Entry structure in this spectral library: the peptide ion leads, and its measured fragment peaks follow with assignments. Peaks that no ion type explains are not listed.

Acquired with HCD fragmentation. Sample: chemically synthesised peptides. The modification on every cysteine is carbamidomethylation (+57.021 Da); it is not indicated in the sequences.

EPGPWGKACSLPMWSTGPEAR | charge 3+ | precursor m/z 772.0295
133.043	49	imm(C(cam))
159.092	178	imm(W)
175.118	42	y1
199.107	32	a2
201.105	171	internal PM-CO
209.091	48	b2-H2O
229.100	174	internal PM
246.156	109	y2
341.161	53	internal GPW
415.180	95	internal PMW
452.219	51	y8++
472.251	123	y4
502.210	35	internal PMWS
529.273	290	y5
549.246	152	b5-H2O
557.260	43	y10-H2O++
566.266	602	y10++
583.274	45	b11-H2O++
592.280	42	b11++
606.267	81	b6-H2O
630.320	347	y6
631.802	41	b12-H2O++
640.807	42	b12++
717.353	689	y7
734.366	49	b7-H2O
790.364	42	b14-H2O++
805.397	105	b8-H2O
874.420	65	y16++
903.432	716	y8
965.427	46	b9-H2O
1034.464	386	y9
1044.490	47	y19++
1052.463	144	b10-H2O
1070.473	34	b10
1131.525	999	y10
1165.544	195	b11-H2O
1183.556	183	b11
1393.630	53	b13-H2O
1411.641	31	b13
How sure: very strong